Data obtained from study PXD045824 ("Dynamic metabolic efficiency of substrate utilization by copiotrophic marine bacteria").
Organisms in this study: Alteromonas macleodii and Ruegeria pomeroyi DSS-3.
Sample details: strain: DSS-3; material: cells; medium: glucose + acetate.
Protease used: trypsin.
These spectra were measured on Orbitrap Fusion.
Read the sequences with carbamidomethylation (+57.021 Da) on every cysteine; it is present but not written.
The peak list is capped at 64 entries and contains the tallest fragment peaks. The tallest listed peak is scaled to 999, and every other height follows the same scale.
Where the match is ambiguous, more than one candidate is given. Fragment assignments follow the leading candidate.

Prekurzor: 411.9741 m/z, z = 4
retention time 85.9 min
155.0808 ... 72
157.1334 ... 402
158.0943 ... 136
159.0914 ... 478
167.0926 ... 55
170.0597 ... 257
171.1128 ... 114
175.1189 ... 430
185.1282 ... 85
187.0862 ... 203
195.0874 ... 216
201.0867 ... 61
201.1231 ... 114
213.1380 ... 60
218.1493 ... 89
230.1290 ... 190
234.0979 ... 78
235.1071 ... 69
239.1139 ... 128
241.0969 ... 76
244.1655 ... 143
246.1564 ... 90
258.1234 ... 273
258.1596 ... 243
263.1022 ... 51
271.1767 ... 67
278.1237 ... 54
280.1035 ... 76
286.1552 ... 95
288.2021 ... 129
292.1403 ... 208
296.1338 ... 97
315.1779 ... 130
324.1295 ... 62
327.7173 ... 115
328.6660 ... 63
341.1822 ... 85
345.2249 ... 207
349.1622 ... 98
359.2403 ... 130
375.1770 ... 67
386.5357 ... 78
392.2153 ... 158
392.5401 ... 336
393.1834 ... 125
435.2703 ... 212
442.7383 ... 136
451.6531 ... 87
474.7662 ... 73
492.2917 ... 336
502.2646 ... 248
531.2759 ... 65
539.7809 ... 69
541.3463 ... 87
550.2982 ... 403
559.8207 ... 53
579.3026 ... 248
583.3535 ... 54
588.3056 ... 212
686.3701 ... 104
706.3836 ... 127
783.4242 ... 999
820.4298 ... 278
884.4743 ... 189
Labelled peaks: 783.42 = y7 | 159.09 = imm(W) | 175.12 = y1 | 157.13 = int AL-CO | 492.29 = y4 | 392.54 = y11^3+ | 258.12 = int WA | 579.30 = y11-H2O^2+ | 502.26 = y9-H2O^2+ | 258.16 = a2 | 195.09 = int GH | 588.31 = y11^2+ | 292.14 = int PGH | 345.22 = y3 | 230.13 = int WA-CO | 884.47 = y8 | 392.22 = y7^2+ | 442.74 = y8^2+ | 158.09 = y1-NH3 | 315.18 = y5^2+ | 288.20 = y2 | 239.11 = int HT | 686.37 = y6 | 296.13 = int GHT | 286.16 = b2 | 185.13 = int AL | 341.18 = y9^3+ | 155.08 = int PG | 539.78 = y10^2+ | 271.18 = y2-NH3 | 167.09 = int GH-CO | 278.12 = int GHT-H2O
Best candidate: VWALPGHTPGHFGLR
Probability: 99%
PTMs: none; Calculated mass: 1643.8685 Da; Precursor mass error: -0.7 ppm; Cleavages seen: 12 of 14; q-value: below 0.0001; Source protein: Metallo-beta-lactamase family protein (SPO2038, Q5LRT6); Species: Ruegeria pomeroyi; Precursor neutral mass: 1643.867 Da; Residues the ladder does not order: V1-W2, A3-L4
Further peaks fit a co-eluting peptide: LGLKNGVDFLR (3+), giving 171.11 = b2 | 435.27 = y3 | 550.30 = y4 | 583.35 = b6 | 706.38 = y6 | 820.43 = y7